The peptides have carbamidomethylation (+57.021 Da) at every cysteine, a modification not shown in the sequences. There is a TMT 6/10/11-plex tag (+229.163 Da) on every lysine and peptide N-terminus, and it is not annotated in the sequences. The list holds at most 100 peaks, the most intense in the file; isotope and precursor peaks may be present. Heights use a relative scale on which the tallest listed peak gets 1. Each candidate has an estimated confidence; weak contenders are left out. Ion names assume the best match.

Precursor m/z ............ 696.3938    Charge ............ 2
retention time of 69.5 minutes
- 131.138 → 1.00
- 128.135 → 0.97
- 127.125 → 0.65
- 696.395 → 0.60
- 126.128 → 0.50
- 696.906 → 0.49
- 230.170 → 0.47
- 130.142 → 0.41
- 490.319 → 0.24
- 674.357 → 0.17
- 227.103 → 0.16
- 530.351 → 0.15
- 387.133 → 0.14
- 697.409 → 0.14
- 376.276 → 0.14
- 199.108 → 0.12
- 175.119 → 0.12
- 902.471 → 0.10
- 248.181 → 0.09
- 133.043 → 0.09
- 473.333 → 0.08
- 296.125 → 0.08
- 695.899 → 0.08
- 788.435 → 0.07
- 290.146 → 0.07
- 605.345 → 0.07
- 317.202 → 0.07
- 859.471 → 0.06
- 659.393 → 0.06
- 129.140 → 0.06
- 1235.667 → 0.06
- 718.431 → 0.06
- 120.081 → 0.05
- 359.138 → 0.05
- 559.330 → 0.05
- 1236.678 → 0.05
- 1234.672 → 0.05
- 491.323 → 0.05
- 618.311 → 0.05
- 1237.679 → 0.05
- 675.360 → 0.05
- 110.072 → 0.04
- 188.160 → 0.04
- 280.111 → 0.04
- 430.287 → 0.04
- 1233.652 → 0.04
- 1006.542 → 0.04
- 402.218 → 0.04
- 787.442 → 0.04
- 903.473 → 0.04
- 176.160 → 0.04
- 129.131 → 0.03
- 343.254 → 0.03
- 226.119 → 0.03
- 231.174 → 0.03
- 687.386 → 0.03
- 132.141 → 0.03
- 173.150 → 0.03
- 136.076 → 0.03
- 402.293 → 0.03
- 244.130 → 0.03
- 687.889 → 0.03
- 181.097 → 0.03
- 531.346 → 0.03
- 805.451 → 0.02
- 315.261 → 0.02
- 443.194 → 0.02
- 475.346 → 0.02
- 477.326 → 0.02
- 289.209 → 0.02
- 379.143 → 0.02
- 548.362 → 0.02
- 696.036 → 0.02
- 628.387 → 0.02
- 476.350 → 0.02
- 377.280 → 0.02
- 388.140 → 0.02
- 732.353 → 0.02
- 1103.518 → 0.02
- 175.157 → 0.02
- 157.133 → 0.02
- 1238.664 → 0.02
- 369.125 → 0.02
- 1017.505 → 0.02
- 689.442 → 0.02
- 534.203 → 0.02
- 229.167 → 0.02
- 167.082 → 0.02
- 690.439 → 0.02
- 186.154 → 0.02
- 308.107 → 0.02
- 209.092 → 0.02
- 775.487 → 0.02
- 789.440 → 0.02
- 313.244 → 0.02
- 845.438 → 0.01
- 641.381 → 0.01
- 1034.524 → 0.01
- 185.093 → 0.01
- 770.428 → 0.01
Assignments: 126.13 is tag reporter | 127.13 is tag reporter | 128.14 is tag reporter | 129.13 is tag reporter | 129.14 is tag reporter | 130.14 is tag reporter | 131.14 is tag reporter | 132.14 is tag reporter iso1 | 230.17 is cleaved tag | 231.17 is cleaved tag iso1 | 289.21 is a1 | 317.20 is b1 | 376.28 is y1 | 377.28 is y1 iso1 | 402.29 is a2 | 430.29 is b2 | 490.32 is y2 | 491.32 is y2 iso1 | 559.33 is b3 | 605.35 is y3 | 674.36 is b4 | 675.36 is b4 iso1 | 687.39 is prec-H2O^2 | 687.89 is prec-H2O^2 iso1 | 696.40 is prec^2 | 718.43 is y4 | 787.44 is b5 | 902.47 is b6 | 903.47 is b6 iso1
Match: SLEDLDNK - toss-up; else SLEDLNDK - long shot

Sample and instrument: Species: Felis catus. Experimental condition: material: serum. The protein sample was treated with trypsin for digestion. Acquisition instrument: Q Exactive.